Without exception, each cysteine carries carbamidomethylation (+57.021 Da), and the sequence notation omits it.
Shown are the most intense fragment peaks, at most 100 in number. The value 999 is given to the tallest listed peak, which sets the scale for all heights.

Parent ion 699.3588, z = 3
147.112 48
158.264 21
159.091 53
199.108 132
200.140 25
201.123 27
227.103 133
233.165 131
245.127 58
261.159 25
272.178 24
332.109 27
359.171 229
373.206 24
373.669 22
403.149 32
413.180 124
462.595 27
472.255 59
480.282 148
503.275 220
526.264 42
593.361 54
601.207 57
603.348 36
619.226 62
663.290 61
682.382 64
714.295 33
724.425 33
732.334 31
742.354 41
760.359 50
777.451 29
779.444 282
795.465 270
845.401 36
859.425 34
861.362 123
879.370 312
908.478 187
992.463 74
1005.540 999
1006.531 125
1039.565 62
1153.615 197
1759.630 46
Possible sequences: {"FITDDATDLVPEWLSFVK": "99%"}
Formula: C99H146N20O30; Calculated monoisotopic mass: 2095.0514 Da; Precursor error: +1.5 ppm; Intensity explained: 66%; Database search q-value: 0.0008; Protein's organism: Sordaria macrospora; Precursor neutral mass: 2095.055 Da; Cleavage: one end was not made by the enzyme
Matched peaks: 147.112 is y1; 159.091 is immonium W; 199.108 is int. PE-28; 201.123 is int. LS; 227.103 is int. PE; 233.165 is a2; 261.159 is b2; 332.109 is int. TDD; 403.149 is int. TDDA; 413.180 is int. PEW; 480.282 is y4; 503.275 is y8^2+; 526.264 is int. PEWL; 593.361 is y5; 663.290 is b6; 779.444 is y6; 859.425 is y15-17^2+; 861.362 is b8-18; 879.370 is b8; 908.478 is y7; 992.463 is b9; 1005.540 is y8

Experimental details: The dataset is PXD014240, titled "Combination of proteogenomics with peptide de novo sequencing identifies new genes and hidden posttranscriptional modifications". In terms of species, the sample is from Sordaria macrospora. Sample conditions: strain: R19027 (wild type); genotype: wild type; genome: PRJNA391581; material: mycelium; time: 7 days; medium: BMM liquid medium; method: trypsin digestion, pH 8. The enzyme used for digestion was trypsin.